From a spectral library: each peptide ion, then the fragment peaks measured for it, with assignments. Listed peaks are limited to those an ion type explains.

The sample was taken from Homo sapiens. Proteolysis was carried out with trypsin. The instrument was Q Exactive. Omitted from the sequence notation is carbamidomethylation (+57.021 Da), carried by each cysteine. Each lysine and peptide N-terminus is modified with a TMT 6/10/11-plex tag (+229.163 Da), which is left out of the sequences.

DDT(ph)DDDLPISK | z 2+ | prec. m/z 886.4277
mz:230.170 ab:999 = intact tag
mz:231.061 ab:135 = int DD
mz:345.195 ab:246 = b1
mz:376.275 ab:407 = y1
mz:460.222 ab:251 = b2
mz:463.306 ab:479 = y2
mz:543.260 ab:270 = b3-H3PO4
mz:658.289 ab:176 = b4-H3PO4
mz:673.444 ab:573 = y4
mz:773.318 ab:120 = b5-H3PO4
mz:786.526 ab:291 = y5
mz:837.436 ab:225 = precursor-H3PO4++
mz:888.340 ab:535 = b6-H3PO4
mz:901.556 ab:77 = y6
mz:1001.425 ab:103 = b7-H3PO4
mz:1016.584 ab:135 = y7
Posterior probability: 99%

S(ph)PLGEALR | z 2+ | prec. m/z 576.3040
mz:158.092 ab:146 = y1-NH3
mz:175.119 ab:440 = y1
mz:230.170 ab:999 = intact tag
mz:258.108 ab:79 = int GEA
mz:359.238 ab:120 = y3
mz:397.167 ab:133 = b1
mz:527.312 ab:161 = precursor-H3PO4++
mz:545.304 ab:113 = y5
mz:658.384 ab:119 = y6
mz:695.393 ab:104 = b5-H3PO4
mz:755.439 ab:400 = y7
Posterior probability: 99%

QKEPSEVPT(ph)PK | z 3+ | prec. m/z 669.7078
mz:230.170 ab:999 = intact tag
mz:358.226 ab:85 = b1
mz:358.247 ab:86 = b2++
mz:376.275 ab:372 = y1
mz:422.767 ab:260 = b3++
mz:473.328 ab:989 = y2
mz:514.810 ab:265 = b5++
mz:556.366 ab:100 = y3-H3PO4
mz:570.326 ab:89 = b6-H2O++
mz:579.331 ab:894 = b6++
mz:584.359 ab:726 = int KEP
mz:628.865 ab:184 = b7++
mz:637.051 ab:70 = precursor-H3PO4+++
mz:653.419 ab:156 = y4-H3PO4
mz:816.533 ab:78 = a3
mz:844.528 ab:157 = b3
mz:1129.658 ab:152 = a6
mz:1157.653 ab:231 = b6
mz:1256.724 ab:86 = b7
Posterior probability: 99%

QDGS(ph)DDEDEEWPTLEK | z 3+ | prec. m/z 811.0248
mz:159.091 ab:999 = imm. W
mz:199.107 ab:113 = int PT
mz:230.169 ab:855 = intact tag
mz:245.076 ab:112 = int DE
mz:358.228 ab:115 = b1
mz:376.275 ab:619 = y1
mz:473.255 ab:349 = b2
mz:505.318 ab:394 = y2
mz:599.297 ab:114 = b4-H3PO4
mz:618.402 ab:262 = y3
mz:701.434 ab:99 = y4-H2O
mz:714.321 ab:96 = b5-H3PO4
mz:719.451 ab:299 = y4
mz:816.501 ab:626 = y5
mz:829.350 ab:244 = b6-H3PO4
mz:958.393 ab:119 = b7-H3PO4
mz:1073.419 ab:176 = b8-H3PO4
mz:1171.393 ab:88 = b8
Posterior probability: 99%